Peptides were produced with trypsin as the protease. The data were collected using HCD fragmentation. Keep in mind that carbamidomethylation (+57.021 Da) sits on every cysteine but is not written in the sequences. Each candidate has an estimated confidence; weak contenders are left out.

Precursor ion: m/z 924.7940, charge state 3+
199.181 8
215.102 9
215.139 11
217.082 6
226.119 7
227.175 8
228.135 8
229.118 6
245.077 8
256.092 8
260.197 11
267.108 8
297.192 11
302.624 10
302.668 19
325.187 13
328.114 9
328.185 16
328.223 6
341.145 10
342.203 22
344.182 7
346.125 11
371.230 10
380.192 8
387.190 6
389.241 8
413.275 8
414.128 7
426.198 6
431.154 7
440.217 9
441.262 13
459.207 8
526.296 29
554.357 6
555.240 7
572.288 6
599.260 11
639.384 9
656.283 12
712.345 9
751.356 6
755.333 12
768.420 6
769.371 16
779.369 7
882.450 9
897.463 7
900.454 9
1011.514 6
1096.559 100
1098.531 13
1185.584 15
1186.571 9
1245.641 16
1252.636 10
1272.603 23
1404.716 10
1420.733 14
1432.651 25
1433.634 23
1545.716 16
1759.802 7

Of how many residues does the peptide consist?
25 amino acid residues.

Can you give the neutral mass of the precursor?
With 1.00728 as the proton mass, (m/z − 1.00728) × 3 = 2771.360 Da.

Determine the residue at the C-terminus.
The residue is lysine (K).

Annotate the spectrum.
260.197	y2 +LK
389.241	y3 +E
526.296	y4 +H
639.384	y5 +I
768.420	y6 +E
897.463	y7 +E
1011.514	y8 +N
1098.531	y9 +S
1185.584	y10 +S
1272.603	y11 +S
1432.651	y12 +C
1545.716	y13 +I
1759.802	y15 +DV
228.135	b3 +GLG
900.454	b9
371.230	y3-H2O
426.198	b5-H2O
555.240	b6-H2O
656.283	b7-H2O
769.371	b8-H2O
882.450	b9-H2O
328.114	TDE-H2O internal
328.185	IDV internal
328.223	TIL internal
342.203	LID internal
344.182	ETI internal
346.125	TDE internal
380.192	EIH internal
459.207	DETI internal

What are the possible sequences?
GLGTDETILIDVICSSSNEEIHELK
Reliability: 99%

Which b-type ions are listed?
b3 and b9.

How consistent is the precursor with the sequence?
We calculate m/z 924.7918, so the error is +2.4 ppm.

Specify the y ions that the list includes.
y2, y3, y4, y5, y6, y7, y8, y9, y10, y11, y12, y13 and y15.

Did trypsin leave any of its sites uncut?
None.